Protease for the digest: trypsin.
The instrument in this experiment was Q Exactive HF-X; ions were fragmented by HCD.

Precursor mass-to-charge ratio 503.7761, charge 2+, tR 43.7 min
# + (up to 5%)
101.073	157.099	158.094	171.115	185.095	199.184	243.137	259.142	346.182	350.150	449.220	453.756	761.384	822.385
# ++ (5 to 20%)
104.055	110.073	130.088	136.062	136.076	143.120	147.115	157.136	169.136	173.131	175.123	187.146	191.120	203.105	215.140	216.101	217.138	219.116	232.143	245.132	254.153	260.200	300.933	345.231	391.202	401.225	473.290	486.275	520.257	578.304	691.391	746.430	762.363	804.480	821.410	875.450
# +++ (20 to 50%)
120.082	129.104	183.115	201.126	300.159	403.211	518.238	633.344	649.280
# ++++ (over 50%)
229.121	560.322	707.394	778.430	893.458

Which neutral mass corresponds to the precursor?
Computed: 1005.538 Da. Method: (m/z − 1.00728) × 2.

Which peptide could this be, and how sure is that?
IDAFSQIGR (0.99)

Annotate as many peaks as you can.
101.073 imm Q, 120.082 imm F, 143.120 internal IG-CO, 158.094 y1-NH3, 171.115 internal IG, 175.123 y1, 191.120 internal AF-CO, 201.126 a2, 216.101 internal SQ, 219.116 internal AF, 229.121 b2, 232.143 y2, 300.159 b3, 345.231 y3, 473.290 y4, 560.322 y5, 707.394 y6, 778.430 y7, 875.450 y8-H2O, 893.458 y8
Apparently also in the isolation window: IPDHVAIIMDGNGR, charge 3, m/z 503.27; its peaks: 403.211 y4, 518.238 y5, 633.344 b6, 649.280 y6, 746.430 b7, 762.363 y7